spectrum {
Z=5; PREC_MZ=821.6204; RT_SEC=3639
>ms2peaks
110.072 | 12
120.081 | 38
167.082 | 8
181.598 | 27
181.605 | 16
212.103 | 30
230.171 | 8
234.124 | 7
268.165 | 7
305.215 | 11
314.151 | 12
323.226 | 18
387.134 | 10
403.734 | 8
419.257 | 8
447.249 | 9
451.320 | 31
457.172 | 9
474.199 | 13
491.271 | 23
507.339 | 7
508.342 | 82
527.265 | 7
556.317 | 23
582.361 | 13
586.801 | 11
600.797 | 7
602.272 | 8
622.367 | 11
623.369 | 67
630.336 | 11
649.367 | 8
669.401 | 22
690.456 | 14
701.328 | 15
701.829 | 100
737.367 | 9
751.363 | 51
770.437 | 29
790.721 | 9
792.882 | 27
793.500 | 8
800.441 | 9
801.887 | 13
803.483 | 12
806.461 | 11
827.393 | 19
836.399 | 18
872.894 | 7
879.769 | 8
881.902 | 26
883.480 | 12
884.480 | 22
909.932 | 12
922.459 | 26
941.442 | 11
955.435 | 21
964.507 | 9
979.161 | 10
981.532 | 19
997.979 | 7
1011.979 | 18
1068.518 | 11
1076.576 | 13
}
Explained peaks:
y1 +K[TMTpro] 451.32
y2 +G 508.34
y3 +D 623.37
y4 +F 770.44
y5 +N 884.48
y6 +P 981.53
y6++ 491.27
b1 +[TMTpro]-N 419.26
b2 +H 556.32
b3 +I 669.40
b4 +H 806.46
b4++ 403.73
b5++ +S 447.25
b6++ +C[Carbamidomethyl] 527.27
b7++ +F 600.80
b9++ +SD 701.83
b10++ +V 751.36
b11++ +T 801.89
b12++ +C[Carbamidomethyl] 881.90
b13++ +F 955.44
b14++ +L 1011.98
b15++ +L 1068.52
b17+++ +PH 790.72
b20+++ +PGL 879.77
b21+++ +Q 922.46
b23+++ +VA 979.16
y6-NH3 964.51
b11-H2O++ 792.88
b12-H2O++ 872.89
internal PN 212.10
internal PGL 268.17
internal PNFD 474.20
internal PHPGLQ 630.34
immonium H 110.07
immonium F 120.08
intact tag 305.22
Rank 1: [TMTpro]-NHIHSC[Carbamidomethyl]FSDVTC[Carbamidomethyl]FLLPHPGLQVATSPNFDGK[TMTpro] - 0.99
PTMs: a TMTpro tag on the N-terminus, carbamidomethylation on C6, carbamidomethylation on C12 and a TMTpro tag on K31
Chemical formula: C171[13C]14H281N45[15N]4O52S2
Calculated mass: 4103.0643 Da
Mass error: +0.3 ppm
Bond coverage: 24 of 30
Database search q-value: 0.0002
Observed mass: 4103.066 Da
Order not shown by the fragments: S8-D9, P16-H17, P18-L20, V22-A23, T24-S25

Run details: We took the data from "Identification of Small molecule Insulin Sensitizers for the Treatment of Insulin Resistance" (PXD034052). The sample was obtained from Mus musculus. Cleaved with trypsin. Instrument: Orbitrap Eclipse (fragmentation by HCD).